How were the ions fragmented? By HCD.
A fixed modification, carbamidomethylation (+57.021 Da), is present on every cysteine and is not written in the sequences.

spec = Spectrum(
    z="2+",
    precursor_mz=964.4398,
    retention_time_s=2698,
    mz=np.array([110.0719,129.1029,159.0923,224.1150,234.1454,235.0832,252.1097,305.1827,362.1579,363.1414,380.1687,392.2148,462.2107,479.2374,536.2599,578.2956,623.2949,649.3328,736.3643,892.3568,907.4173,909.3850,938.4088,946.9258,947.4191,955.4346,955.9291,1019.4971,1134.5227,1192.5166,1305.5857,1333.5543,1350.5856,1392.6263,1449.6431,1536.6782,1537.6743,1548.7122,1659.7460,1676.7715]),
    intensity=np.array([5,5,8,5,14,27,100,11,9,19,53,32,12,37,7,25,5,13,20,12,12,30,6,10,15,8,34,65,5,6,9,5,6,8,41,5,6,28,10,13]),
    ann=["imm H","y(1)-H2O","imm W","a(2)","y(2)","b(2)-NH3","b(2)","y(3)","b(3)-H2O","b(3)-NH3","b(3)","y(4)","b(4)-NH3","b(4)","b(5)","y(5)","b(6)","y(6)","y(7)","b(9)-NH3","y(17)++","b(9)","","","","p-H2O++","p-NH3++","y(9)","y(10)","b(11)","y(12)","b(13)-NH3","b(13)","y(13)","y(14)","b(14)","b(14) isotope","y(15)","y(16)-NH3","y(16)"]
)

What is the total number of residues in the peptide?
Peptide length = 18 residues.

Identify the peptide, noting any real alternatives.
NHQVGSGNDPWSAWSASK [0.99]